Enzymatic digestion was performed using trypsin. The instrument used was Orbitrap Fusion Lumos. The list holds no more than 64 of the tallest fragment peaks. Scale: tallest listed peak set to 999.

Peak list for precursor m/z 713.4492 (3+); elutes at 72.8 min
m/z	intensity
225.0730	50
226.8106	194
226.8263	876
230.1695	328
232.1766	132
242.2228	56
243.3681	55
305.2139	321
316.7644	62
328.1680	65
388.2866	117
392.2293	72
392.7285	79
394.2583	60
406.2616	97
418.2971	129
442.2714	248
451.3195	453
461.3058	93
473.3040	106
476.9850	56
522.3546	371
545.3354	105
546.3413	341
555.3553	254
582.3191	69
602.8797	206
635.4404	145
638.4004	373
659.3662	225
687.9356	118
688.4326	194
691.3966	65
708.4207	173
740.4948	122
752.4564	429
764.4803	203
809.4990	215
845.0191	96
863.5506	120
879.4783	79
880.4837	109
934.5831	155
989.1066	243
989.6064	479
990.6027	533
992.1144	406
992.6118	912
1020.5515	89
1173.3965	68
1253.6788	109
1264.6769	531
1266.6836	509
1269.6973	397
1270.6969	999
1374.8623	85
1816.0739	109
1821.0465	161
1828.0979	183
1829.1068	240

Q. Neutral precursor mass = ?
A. That works out to 2137.326 Da: (m/z − 1.00728) × 3.

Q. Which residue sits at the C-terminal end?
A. Lysine, symbol K.

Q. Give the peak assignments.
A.
y1 +K[TMTpro]	451.3195
y2 +A	522.3546
y3 +L	635.4404
y4 +E	764.4803
y5 +V	863.5506
y6 +A	934.5831
y8 2+ +K[TMTpro]L	740.4948
b2 +[TMTpro]-PA	473.3040
b4 +AD	659.3662
b5 2+ +K[TMTpro]	546.3413
b6 2+ +L	602.8797
b7 2+ +A	638.4004
b8 +V	1374.8623
b8 2+	687.9356
b9 2+ +E	752.4564
tag ion	305.2139
b8 2+ iso1	688.4326

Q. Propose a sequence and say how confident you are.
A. [TMTpro]-PAADK[TMTpro]LAVELAK[TMTpro]
Reliability: very strong

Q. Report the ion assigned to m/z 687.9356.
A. Ion b8 2+ is the peak at m/z 687.9356: the first 8 residues (PAADKLAV), charge 2+.

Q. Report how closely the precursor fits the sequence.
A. The error is -1.6 ppm, given a calculated m/z of 713.4504.

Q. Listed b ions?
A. b2, b4, b5, b6, b7, b8 and b9.

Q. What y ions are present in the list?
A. y1, y2, y3, y4, y5, y6 and y8.